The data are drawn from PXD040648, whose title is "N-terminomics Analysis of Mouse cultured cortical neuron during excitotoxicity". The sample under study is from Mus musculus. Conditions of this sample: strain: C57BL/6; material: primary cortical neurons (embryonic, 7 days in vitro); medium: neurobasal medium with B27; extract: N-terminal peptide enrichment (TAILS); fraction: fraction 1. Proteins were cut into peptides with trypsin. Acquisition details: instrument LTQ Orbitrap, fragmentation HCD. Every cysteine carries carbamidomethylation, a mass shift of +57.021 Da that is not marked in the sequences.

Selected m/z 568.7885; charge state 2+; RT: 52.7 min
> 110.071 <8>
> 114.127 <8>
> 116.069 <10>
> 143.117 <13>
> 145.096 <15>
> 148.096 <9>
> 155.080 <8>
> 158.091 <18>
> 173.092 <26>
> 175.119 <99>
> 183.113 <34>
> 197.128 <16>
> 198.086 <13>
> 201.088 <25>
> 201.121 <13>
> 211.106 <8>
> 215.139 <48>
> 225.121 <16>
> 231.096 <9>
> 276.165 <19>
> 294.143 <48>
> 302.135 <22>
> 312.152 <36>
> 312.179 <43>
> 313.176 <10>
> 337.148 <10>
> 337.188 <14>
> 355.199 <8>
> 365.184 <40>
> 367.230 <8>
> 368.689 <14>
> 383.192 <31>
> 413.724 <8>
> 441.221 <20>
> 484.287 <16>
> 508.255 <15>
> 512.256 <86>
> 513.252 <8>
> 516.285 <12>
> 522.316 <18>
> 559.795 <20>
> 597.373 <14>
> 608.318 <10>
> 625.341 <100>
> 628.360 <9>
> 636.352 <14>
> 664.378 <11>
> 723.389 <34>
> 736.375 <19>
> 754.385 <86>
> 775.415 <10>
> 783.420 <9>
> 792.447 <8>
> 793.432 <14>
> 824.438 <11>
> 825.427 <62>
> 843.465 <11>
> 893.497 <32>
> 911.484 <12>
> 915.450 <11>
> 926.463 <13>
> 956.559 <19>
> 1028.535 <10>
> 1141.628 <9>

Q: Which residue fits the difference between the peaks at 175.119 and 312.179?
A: Peak-to-peak difference 137.060; matches histidine (H), residue mass 137.059.

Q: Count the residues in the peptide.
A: Residue count: 10.

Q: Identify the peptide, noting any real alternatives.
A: (pyro)-QVTAELAEHR (high)

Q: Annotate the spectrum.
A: {"625.341": "y5", "175.119": "y1", "754.385": "y6", "512.256": "y4", "825.427": "y7", "294.143": "b3-H2O", "312.179": "y2", "365.184": "b4-H2O", "312.152": "b3", "183.113": "a2", "383.192": "b4", "173.092": "TA internal", "201.088": "AE internal", "302.135": "TAE internal", "441.221": "y3", "736.375": "y6-H2O", "158.091": "y1-NH3", "145.096": "TA-CO internal", "368.689": "y6-H2O 2+", "201.121": "VT internal", "926.463": "y8", "313.176": "y5 2+", "608.318": "y5-NH3", "155.080": "TA-H2O internal", "110.071": "imm H", "211.106": "b2", "355.199": "a4"}

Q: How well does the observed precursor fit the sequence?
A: The calculated m/z equals 568.7884; accordingly, the error equals +0.2 ppm.